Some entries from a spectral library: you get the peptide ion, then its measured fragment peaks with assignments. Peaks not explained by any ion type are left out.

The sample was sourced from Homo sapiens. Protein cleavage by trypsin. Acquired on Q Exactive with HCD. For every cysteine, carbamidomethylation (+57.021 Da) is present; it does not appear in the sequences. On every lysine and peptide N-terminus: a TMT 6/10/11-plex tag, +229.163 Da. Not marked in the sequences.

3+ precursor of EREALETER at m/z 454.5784
158.092 | 18 "y1-NH3"
175.119 | 100 "y1"
203.103 | 4 "int. ET-CO"
213.087 | 4 "int. ET-H2O"
230.170 | 48 "intact tag"
231.097 | 4 "int. ET"
258.160 | 20 "b2++"
304.161 | 11 "y2"
314.168 | 4 "b3-NH3++"
322.681 | 6 "b3++"
331.217 | 5 "a1"
358.199 | 5 "b4++"
359.212 | 10 "b1"
405.208 | 23 "y3"
414.743 | 5 "b5++"
479.264 | 26 "b6++"
498.286 | 22 "b2-NH3"
502.259 | 4 "y8++"
529.788 | 6 "b7++"
534.249 | 20 "y4"
627.331 | 26 "b3-NH3"
647.336 | 16 "y5"
698.365 | 24 "b4-NH3"
718.374 | 13 "y6"
811.450 | 6 "b5-NH3"
Certainty: 99%